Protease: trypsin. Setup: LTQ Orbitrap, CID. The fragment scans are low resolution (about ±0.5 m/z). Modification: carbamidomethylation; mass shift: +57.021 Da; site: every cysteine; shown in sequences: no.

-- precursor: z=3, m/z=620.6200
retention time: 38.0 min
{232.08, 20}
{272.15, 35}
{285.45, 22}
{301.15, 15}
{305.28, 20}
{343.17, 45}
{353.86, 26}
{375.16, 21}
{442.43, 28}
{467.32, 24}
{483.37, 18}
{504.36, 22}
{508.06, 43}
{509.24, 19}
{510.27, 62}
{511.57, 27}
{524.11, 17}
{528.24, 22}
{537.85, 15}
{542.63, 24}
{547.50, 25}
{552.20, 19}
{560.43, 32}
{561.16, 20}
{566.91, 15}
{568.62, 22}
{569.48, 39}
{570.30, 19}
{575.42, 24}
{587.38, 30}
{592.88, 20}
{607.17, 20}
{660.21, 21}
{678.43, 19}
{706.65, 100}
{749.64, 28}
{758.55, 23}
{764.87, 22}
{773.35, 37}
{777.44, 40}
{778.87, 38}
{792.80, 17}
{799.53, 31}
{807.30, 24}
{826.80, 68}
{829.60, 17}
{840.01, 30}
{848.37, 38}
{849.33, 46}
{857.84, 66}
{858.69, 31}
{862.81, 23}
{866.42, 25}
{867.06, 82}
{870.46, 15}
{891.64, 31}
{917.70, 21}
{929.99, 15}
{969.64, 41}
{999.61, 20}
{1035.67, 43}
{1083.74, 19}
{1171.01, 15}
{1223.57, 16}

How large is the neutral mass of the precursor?
The neutral mass is 1858.838 Da, from (m/z − 1.00728) × 3.

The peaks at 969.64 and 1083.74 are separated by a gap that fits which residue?
Gap: 114.10 | Match: asparagine (N) | Residue mass: 114.04

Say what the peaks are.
[(305.28, "y3 +GTK"), (442.43, "y4 +H"), (706.65, "y6 +TY"), (777.44, "y7 +A"), (891.64, "y8 +N"), (1035.67, "y10 +GS"), (1223.57, "y12 +ST"), (758.55, "y14^2 +YE"), (866.42, "y16^2 +TD"), (969.64, "b9"), (1083.74, "b10 +N"), (542.63, "b10^2"), (857.84, "b16^2"), (749.64, "y14-18^2"), (353.86, "y6^2 or b6-18^2"), (807.30, "b15^2 or y15-18^2")]

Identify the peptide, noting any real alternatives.
KTDYESTGSNATYHGTK - 0.99

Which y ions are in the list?
y3, y4, y6, y7, y8, y10, y12, y14 and y16.

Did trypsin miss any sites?
No cut occurred after K1, so the count is 1.

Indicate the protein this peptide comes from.
Catenin delta 2 (CTNND2, A0A3Q1M8I2), residues 1113 to 1129.

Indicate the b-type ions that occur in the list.
b9, b10 and b16.